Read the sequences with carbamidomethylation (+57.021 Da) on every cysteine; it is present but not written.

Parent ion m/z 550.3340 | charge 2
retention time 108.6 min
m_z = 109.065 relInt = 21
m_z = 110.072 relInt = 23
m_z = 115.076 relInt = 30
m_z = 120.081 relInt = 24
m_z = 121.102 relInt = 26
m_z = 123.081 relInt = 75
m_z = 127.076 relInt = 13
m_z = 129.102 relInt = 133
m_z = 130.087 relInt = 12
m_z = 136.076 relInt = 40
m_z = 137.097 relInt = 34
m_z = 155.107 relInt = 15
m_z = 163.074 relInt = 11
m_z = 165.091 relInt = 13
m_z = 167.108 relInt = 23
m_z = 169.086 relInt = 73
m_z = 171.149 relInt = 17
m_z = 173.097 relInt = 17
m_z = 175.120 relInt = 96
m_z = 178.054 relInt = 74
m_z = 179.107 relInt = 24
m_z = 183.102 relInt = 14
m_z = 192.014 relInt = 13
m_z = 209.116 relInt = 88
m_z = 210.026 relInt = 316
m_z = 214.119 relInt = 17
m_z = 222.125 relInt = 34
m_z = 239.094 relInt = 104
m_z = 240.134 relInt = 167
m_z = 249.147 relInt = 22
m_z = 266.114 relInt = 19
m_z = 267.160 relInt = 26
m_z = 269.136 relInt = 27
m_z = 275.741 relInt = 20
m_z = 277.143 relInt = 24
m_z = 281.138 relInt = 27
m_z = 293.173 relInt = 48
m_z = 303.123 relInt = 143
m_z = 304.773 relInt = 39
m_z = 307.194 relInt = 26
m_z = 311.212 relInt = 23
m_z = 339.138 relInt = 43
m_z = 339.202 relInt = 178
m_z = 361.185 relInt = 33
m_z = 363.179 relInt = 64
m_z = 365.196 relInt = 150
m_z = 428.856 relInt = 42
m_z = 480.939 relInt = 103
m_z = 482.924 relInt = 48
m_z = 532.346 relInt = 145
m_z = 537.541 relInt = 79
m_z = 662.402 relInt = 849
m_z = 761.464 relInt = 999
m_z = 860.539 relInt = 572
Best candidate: (-17.03)-QKVVNFLLR [90%]
Modifications: cyclisation to pyroglutamate on the N-terminus
Mass error: -1.4 ppm
Intensity explained: 56%
Backbone bonds with an ion: 4 of 8
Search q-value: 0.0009
Protein: Phosphodiesterase (CHLRE_13g603000v5, A0A2K3D180)
Residues: 153-161
Species: Chlamydomonas reinhardtii
Observed mass: 1098.653 Da
Residues whose order the peaks leave open: Q1-K2, N5-L8
Fragment assignments: imm(F) at 120.081, y1 at 175.120, internal VN at 214.119, b2-H2O at 222.125, b2 at 240.134, a3 at 311.212, b3 at 339.202, y5 at 662.402, y6 at 761.464, y7 at 860.539

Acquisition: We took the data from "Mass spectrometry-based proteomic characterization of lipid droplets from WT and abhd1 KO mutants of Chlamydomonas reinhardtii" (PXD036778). Sample organism: Chlamydomonas reinhardtii. Conditions of this sample: material: isolated lipid droplets; treatment: nitrogen starvation; genotype: abhd1-2 knockout. Proteolysis: trypsin. Data acquired on Q Exactive HF.